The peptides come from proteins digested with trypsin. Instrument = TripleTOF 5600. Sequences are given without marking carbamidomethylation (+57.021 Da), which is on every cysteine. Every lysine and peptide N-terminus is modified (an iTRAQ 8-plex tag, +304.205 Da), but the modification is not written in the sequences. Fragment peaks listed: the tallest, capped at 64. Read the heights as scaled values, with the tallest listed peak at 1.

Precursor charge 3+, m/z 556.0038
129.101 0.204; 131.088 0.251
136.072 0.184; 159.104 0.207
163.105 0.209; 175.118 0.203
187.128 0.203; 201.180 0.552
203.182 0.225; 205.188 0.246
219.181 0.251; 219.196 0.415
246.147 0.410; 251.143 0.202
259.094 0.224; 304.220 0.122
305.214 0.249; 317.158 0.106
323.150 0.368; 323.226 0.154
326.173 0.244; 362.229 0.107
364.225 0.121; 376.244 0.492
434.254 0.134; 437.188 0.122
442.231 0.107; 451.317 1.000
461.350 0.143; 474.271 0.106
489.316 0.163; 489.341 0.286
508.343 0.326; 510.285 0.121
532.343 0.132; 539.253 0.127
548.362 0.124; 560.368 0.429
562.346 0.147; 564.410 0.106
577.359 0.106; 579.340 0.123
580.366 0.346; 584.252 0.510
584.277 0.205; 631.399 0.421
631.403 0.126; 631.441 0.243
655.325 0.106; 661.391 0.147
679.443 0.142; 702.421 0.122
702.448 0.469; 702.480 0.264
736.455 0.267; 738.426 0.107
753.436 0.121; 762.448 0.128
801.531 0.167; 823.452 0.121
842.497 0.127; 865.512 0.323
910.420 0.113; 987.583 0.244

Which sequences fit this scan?
AIAAAVEGVEK
Confidence: 0.99
Close rivals: none found

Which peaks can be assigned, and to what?
intact tag at 305.214; b1 at 376.244; y1 at 451.317; y6-NH3(2+) at 474.271; b2 at 489.341; b3 at 560.368; y2-H2O at 562.346; y2 at 580.366; b4 at 631.403; b5 at 702.448; y4 at 736.455; b8 at 987.583

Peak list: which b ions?
b1, b2, b3, b4, b5 and b8.

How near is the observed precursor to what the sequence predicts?
The calculated value is m/z 556.0047, and the resulting error is -1.6 ppm.

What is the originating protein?
CBS domain-containing protein (Ahy_B08g089016, A0A444XWK4), residues 711 to 721 (shared; other genes: 1).

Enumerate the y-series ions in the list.
y1, y2 and y4.